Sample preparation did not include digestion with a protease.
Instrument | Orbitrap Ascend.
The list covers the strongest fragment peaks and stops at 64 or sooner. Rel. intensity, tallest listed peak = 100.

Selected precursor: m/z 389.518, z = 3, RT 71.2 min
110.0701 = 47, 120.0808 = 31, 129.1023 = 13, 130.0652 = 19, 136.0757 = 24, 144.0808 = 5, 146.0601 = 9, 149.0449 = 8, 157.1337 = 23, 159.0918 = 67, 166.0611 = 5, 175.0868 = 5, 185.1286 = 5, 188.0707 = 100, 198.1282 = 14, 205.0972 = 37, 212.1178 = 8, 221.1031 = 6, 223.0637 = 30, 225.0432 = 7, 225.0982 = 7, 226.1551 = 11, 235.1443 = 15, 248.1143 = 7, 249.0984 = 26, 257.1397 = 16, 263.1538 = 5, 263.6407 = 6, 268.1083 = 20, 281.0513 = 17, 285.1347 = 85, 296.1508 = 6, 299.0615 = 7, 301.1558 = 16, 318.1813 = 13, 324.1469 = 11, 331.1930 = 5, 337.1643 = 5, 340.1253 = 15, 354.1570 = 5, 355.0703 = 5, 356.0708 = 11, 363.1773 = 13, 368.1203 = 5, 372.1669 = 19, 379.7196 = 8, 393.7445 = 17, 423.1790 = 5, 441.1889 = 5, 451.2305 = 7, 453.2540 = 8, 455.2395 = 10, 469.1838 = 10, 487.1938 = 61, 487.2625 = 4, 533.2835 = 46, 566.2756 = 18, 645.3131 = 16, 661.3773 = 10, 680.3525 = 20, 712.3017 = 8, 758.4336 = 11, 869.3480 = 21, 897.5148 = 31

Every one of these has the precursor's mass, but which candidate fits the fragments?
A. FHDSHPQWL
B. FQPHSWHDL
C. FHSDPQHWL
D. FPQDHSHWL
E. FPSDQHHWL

Chosen: C (FHSDPQHWL). b and y ions with a match: 4 for A, 0 for B, 7 for C, 3 for D and 3 for E.

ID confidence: 0.99
Peak identities: [(285.1347, "b2"), (159.0918, "immonium W"), (487.1938, "b4"), (110.0701, "immonium H"), (120.0808, "immonium F"), (680.3525, "y5"), (372.1669, "b3"), (566.2756, "y4-17"), (257.1397, "a2"), (340.1253, "int. HSD"), (363.1773, "int. PQH"), (318.1813, "y2"), (469.1838, "b4-18"), (455.2395, "y3"), (712.3017, "b6"), (354.1570, "b3-18")]